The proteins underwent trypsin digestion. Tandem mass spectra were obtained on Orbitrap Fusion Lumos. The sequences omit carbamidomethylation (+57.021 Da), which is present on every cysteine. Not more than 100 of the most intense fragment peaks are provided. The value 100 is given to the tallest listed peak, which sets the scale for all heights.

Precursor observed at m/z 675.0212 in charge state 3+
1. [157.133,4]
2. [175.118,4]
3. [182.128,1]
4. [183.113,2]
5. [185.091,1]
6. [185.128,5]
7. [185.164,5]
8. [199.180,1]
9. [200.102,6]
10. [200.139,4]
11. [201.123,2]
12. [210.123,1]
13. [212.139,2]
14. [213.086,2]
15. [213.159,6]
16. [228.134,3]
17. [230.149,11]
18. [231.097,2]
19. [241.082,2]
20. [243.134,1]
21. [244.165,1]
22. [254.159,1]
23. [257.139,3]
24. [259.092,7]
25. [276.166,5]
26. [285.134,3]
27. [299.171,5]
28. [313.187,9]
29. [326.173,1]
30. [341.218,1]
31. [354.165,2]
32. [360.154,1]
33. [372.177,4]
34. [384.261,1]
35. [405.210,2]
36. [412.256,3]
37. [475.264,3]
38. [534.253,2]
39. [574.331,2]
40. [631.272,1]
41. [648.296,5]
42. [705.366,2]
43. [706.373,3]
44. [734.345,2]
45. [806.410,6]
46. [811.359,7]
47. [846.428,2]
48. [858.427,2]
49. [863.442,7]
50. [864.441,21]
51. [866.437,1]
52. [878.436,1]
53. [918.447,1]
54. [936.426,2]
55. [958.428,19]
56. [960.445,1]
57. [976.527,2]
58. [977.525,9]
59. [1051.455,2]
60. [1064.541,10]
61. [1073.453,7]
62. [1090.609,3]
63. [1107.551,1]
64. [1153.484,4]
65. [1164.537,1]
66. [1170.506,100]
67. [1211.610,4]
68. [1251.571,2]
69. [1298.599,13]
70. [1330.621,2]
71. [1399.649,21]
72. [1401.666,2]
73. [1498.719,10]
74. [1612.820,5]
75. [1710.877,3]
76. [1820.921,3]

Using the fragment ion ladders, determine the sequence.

The precursor m/z of 675.0212 at charge 3+ translates to a neutral mass of 2022.042 Da.

Starting from water plus a proton (19.018), the y series reads from the C-terminus:
y1 175.118: +156.100 = R
y2 276.166: +101.048 = T
y3 405.210: +129.044 = E
y4 534.253: +129.043 = E
y5 648.296: +114.043 = N
y6 811.359: +163.063 = Y
y7 958.428: +147.069 = F
y8 1073.453: +115.025 = D
y9 1170.506: +97.053 = P
y10 1298.599: +128.093 = K
y11 1399.649: +101.050 = T
y12 1498.719: +99.070 = V
y14 1710.877: +212.158 = a mass that would fit L/I + V
From the final y ion to the whole peptide (MH+): 312.17 = a gap, not read here

b series | from N-terminus | start H+ (1.007):
b2 185.128: +184.121 = a mass that would fit A + L/I
b3 313.187: +128.059 = Q
b4 412.256: +99.069 = V

Across the two ladders, b 412.256 to the complement of y 1498.719: 113.08 = L/I

Partial sequence: {184.121}QVLVTKPDFYNEETR. Read L as L or I.

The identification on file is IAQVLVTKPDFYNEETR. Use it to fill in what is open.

184.121: IA, 184.121 by calculation
Peptide mass: 2022.042 Da (calculated).

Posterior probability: 99%
Identified fragments: 175.118 -> y1, 276.166 -> y2, 405.210 -> y3, 534.253 -> y4, 648.296 -> y5, 811.359 -> y6, 958.428 -> y7, 1073.453 -> y8, 1170.506 -> y9, 1298.599 -> y10, 1399.649 -> y11, 1498.719 -> y12, 806.410 -> y13++, 1710.877 -> y14, 185.128 -> b2, 313.187 -> b3, 412.256 -> b4, 631.272 -> y5-NH3, 1153.484 -> y9-NH3, 1820.921 -> y15-H2O, 157.133 -> a2, 384.261 -> a4, 183.113 -> int(VT-H2O), 185.091 -> int(PD-CO), 185.164 -> int(VL-CO), 200.102 -> int(AQ), 200.139 -> int(QV-CO), 201.123 -> int(VT), 212.139 -> int(TK-H2O), 213.086 -> int(PD), 213.159 -> int(VL), 228.134 -> int(QV), 230.149 -> int(TK), 231.097 -> int(ET), 241.082 -> int(EE-H2O), 259.092 -> int(EE), 299.171 -> int(AQV), 341.218 -> int(QVL), 360.154 -> int(PDF)